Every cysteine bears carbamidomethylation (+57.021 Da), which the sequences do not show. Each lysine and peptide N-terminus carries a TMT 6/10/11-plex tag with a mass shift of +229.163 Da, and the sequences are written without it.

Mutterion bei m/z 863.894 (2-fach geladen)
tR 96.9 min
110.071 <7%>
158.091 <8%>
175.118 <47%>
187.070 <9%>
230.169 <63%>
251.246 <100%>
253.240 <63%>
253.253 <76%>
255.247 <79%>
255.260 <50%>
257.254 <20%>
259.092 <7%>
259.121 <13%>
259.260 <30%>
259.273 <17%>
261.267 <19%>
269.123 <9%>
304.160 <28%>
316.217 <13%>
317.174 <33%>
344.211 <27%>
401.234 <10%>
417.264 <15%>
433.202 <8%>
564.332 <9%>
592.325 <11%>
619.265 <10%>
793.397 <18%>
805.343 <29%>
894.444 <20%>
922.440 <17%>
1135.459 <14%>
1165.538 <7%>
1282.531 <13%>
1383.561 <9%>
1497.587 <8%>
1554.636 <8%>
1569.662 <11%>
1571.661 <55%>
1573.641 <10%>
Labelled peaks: 175.118 [y(1) +R] | 304.160 [y(2) +E] | 433.202 [y(3) +E] | 619.265 [y(5) +GE] | 805.343 [y(6) +W] | 1135.459 [y(10)] | 1282.531 [y(11) +F] | 1383.561 [y(12) +T] | 344.211 [b(1) +N] | 592.325 [b(3) +TF] | 793.397 [b(6) +SGG] | 922.440 [b(7) +E] | 1165.538 [b(9) +WG] | 158.091 [y(1)-NH3] | 316.217 [a(1)] | 417.264 [a(2)] | 564.332 [a(3)] | 894.444 [a(7)] | 230.169 [whole tag]
Best match: NTFSGGEWGEEER - 0.99
Mods: only the fixed ones

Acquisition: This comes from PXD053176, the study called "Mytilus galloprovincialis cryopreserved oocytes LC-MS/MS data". Sample organism: Mytilus galloprovincialis. Experimental condition: material: oocytes; multiplexed conditions: seawater control, DMSO 1.5 M, ethylene glycol 1.5 M, each cryoprotectant with flash freezing or monitored slow freezing; fraction: 1. Enzyme used for proteolysis: trypsin. MS instrument: LTQ Orbitrap Elite.